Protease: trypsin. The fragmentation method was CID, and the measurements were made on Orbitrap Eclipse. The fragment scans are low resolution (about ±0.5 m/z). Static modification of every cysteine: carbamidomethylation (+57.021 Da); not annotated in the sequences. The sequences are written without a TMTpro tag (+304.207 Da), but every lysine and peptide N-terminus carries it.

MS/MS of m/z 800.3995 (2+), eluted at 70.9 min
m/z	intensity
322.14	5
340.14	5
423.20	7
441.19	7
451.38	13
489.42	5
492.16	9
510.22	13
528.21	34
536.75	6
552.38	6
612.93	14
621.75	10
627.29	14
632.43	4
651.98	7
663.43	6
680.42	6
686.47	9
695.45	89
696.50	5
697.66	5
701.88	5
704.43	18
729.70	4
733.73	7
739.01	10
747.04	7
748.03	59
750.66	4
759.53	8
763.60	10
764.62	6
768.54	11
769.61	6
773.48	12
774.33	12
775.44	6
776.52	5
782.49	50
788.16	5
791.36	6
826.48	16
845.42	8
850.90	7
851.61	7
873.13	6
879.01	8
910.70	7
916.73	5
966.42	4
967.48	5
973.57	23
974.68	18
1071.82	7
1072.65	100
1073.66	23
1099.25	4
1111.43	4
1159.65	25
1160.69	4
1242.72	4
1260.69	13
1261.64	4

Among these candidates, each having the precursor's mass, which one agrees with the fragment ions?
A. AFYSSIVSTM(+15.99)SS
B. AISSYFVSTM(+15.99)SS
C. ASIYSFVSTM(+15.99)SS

AISSYFVSTM(+15.99)SS, candidate B.

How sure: very strong, 99%
Labelled peaks: y3 +M(+15.99)SS = 340.14, y4 +T = 441.19, y5 +S = 528.21, y6 +V = 627.29, y7 +F = 774.33, y10 +SSY = 1111.43, b2 +AI = 489.42, b4 +SS = 663.43, b5 +Y = 826.48, b6 +F = 973.57, b7 +V = 1072.65, b8 +S = 1159.65, b9 +T = 1260.69, y3-H2O = 322.14, y4-H2O = 423.20, y5-H2O = 510.22, b9-H2O = 1242.72, y7 isotope = 775.44, b6 isotope = 974.68, b7 isotope = 1073.66, b8 isotope = 1160.69, b9 isotope = 1261.64